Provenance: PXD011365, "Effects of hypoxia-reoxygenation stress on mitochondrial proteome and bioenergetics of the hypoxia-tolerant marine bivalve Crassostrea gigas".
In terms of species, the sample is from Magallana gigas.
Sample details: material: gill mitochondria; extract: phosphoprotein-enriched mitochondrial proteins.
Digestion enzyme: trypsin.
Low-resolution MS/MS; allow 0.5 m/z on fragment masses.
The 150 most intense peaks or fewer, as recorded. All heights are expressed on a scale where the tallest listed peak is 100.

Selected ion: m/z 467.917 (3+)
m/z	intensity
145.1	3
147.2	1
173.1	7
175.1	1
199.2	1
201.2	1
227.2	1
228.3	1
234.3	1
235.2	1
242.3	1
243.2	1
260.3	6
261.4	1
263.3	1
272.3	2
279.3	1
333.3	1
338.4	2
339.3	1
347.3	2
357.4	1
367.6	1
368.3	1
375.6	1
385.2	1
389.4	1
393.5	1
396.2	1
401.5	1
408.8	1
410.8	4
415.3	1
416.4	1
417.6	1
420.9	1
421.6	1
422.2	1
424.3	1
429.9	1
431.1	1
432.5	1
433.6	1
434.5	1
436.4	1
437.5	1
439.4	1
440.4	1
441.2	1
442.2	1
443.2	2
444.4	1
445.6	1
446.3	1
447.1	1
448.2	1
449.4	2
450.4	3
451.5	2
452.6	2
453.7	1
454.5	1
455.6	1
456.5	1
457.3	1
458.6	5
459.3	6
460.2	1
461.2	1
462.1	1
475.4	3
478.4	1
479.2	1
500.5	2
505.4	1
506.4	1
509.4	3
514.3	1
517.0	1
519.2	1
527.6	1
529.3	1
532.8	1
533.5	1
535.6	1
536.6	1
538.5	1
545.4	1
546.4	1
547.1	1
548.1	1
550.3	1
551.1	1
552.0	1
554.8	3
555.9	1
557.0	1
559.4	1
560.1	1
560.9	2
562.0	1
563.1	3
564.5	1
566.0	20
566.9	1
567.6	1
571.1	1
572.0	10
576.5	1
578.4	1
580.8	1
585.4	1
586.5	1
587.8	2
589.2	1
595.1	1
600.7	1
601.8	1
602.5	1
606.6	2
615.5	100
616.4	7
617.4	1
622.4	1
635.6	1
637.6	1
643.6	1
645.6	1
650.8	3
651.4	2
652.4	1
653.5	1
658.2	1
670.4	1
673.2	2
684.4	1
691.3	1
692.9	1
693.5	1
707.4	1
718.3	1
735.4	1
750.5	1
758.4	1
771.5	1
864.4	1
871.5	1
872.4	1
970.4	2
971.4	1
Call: TAVIDHLNYDIK 99%
Modified residues: none
Share of listed intensity explained: 54%
Bond coverage: 5 of 11
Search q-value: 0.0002
Order not shown by the fragments: D5-D10, I11-K12
Peak identities: a2 at 145.1 | b2 at 173.1 | y2 at 260.3 | y10+++ at 410.8 | y8++ at 509.4 | b10-H2O++ at 563.1 | y9++ at 566.0 | b10++ at 572.0 | y10++ at 615.5 | y11++ at 650.8